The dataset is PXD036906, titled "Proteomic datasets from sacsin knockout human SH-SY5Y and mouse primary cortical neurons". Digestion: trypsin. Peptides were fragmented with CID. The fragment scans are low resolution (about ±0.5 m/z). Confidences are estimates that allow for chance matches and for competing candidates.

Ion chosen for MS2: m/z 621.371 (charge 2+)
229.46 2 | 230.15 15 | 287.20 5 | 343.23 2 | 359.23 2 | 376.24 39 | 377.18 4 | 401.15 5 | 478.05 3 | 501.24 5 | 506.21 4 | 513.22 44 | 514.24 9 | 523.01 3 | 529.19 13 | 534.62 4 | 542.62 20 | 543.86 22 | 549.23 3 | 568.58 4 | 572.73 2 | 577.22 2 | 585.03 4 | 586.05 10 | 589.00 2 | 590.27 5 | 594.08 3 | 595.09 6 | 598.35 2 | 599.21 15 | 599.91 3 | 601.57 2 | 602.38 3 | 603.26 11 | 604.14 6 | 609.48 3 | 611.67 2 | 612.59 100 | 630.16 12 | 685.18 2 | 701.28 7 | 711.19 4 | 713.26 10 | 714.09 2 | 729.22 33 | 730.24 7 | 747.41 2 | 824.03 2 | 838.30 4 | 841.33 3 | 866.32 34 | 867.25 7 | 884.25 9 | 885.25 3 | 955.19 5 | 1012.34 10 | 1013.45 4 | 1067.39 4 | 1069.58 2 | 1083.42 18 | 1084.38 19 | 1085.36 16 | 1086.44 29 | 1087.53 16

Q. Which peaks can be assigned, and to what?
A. 287.20: b1; 376.24: y1; 377.18: y1 M+1; 401.15: b2; 501.24: a3; 513.22: y2; 514.24: y2 M+1; 529.19: b3; 612.59: prec-H2O^2+; 630.16: b4; 701.28: a5; 711.19: b5-H2O; 713.26: y4; 714.09: y4 M+1; 729.22: b5; 730.24: b5 M+1; 841.33: y5; 866.32: b6; 867.25: b6 M+1

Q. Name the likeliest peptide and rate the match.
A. [TMT6plex]-GNQTVHK[TMT6plex] - firm

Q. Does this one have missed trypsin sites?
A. The peptide contains none.

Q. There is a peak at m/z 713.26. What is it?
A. The m/z 713.26 peak is y4, meaning the last 4 residues (TVHK), charge 1+.

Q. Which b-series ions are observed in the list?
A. b1, b2, b3, b4, b5 and b6.

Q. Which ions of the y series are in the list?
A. y1, y2, y4 and y5.